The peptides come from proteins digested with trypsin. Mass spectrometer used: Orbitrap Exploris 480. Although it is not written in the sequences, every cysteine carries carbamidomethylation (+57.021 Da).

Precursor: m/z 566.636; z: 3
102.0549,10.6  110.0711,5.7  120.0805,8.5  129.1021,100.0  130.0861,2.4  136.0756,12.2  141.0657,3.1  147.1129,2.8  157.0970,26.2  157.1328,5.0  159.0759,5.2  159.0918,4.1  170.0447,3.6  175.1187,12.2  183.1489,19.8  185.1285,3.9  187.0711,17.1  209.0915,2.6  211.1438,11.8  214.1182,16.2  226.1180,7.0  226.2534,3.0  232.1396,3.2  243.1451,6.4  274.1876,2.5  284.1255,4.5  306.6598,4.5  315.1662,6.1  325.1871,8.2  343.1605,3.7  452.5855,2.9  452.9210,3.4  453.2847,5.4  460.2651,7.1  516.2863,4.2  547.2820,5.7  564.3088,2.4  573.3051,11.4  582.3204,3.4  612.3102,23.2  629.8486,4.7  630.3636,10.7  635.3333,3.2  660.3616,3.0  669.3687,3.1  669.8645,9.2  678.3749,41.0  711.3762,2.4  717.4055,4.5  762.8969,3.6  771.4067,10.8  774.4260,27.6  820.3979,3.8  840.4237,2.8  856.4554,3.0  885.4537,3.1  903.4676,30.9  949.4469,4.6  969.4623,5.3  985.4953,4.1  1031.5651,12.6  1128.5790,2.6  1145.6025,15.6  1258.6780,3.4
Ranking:
#1 GVGEPLNKEGSGLWVR 99%
Modified residues: none; Molecular formula: C75H120N22O23; Matched intensity: 76%; Bond coverage: 12 of 15; Neutral mass: 1696.886 Da; Residues the ladder does not order: G1-V2, S11-L13
Ions assigned: 175.1187 y1, 274.1876 y2, 460.2651 y3, 717.4055 y6, 774.4260 y7, 903.4676 y8, 1031.5651 y9, 516.2863 y9(2+), 1145.6025 y10, 573.3051 y10(2+), 1258.6780 y11, 629.8486 y11(2+), 678.3749 y12(2+), 771.4067 y14(2+), 157.0970 b2, 214.1182 b3, 343.1605 b4, 885.4537 y8-H2O, 1128.5790 y10-NH3, 669.3687 y12-H2O(2+), 669.8645 y12-NH3(2+), 762.8969 y14-NH3(2+), 129.1021 a2, 315.1662 a4, 159.0759 int. GE-CO, 183.1489 int. PL-CO, 187.0711 int. GE, 211.1438 int. PL, 243.1451 int. NK, 284.1255 int. GEP, 325.1871 int. PLN, 453.2847 int. PLNK, 582.3204 int. PLNKE, 102.0549 E immonium, 159.0918 W immonium